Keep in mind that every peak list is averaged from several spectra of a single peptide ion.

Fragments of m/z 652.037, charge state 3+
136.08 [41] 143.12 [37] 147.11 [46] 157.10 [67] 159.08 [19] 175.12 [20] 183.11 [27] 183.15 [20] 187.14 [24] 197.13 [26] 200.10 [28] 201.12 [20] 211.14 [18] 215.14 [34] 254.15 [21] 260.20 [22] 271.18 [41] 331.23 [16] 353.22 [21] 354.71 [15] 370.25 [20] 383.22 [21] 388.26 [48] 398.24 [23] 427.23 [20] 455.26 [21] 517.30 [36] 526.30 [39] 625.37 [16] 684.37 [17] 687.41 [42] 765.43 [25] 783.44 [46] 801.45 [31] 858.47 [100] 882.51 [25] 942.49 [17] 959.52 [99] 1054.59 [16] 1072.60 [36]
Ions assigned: y1 (147.11) | y2 (260.20) | y3 (331.23) | y4 (388.26) | y5 (517.30) | y7 (687.41) | y8 (801.45) | y9 (858.47) | y10 (959.52) | y11 (1072.60) | b2 (157.10) | b5 (398.24) | b6 (455.26) | b7 (526.30) | b8 (625.37) | b10 (783.44) | b11 (882.51) | y4-H2O (370.25) | y10-NH3 (942.49) | y11-H2O (1054.59) | b10-H2O (765.43) | internal-TG (159.08) | internal-VT-H2O (183.11) | internal-LT-CO (187.14) | internal-LT-H2O (197.13) | internal-GAA (200.10) | internal-VT (201.12) | internal-LT (215.14)
Matches:
1. VGAAVGAVTGVLTGNGLEGAIK (prob. 0.99)
Modified residues: none | Formula: C85H148N24O28 | Calculated mass: 1953.0895 Da | Matched intensity: 77% | Bond coverage: 16 of 21 | Protein: UPF0757 protein YmgG (ymgG, Q7DFV3) | Location: 77-98 | Taxon: Escherichia coli | Residues whose order the peaks leave open: V1-G2, A3-V5, T9-G10, G16-L17

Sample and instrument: Sample species: Escherichia coli. Fragmentation | HCD.